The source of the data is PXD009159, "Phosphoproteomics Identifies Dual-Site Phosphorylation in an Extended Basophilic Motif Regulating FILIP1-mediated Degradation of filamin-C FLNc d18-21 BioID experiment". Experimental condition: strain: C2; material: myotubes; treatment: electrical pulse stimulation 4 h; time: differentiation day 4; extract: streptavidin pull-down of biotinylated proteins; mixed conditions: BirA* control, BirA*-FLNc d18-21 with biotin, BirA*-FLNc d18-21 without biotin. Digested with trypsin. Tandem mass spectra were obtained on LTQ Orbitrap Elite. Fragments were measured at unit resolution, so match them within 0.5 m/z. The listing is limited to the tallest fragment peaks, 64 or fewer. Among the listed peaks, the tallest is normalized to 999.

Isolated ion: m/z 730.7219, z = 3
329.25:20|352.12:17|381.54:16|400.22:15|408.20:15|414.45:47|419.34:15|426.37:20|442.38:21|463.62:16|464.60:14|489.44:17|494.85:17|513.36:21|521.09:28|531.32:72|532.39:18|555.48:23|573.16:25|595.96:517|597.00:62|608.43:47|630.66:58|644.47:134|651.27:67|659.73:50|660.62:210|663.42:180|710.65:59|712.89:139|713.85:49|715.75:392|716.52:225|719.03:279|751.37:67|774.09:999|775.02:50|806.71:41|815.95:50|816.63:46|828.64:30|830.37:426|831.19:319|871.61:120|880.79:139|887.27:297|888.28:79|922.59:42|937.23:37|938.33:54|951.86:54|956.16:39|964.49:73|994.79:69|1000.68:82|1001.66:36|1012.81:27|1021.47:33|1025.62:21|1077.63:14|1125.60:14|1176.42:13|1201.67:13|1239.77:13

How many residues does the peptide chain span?
It has 21 residues.

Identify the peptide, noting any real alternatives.
DSSGALIVQEPPSFVTK[Label:13C(6)15N(2)]PGSR[Label:13C(6)15N(4)]
Reliability: 99%

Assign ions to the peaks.
- y14++, 774.09
- y11++, 595.96
- y15++, 830.37
- y16++, 887.27
- y12++, 660.62
- y6, 663.42
- b7, 644.47
- b9, 871.61
- b10, 1000.68
- b6, 531.32
- b10 M+1, 1001.66
- b6-H2O, 513.36
- y4, 426.37
- b6 M+1, 532.39

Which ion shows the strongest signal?
The peak at m/z 774.09 belongs to y14++, i.e. the last 14 residues (VQEPPSFVTKPGSR), charge 2+.

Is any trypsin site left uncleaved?
No.

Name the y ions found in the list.
y4, y6, y11, y12, y14, y15 and y16.

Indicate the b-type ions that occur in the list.
b6, b7, b9 and b10.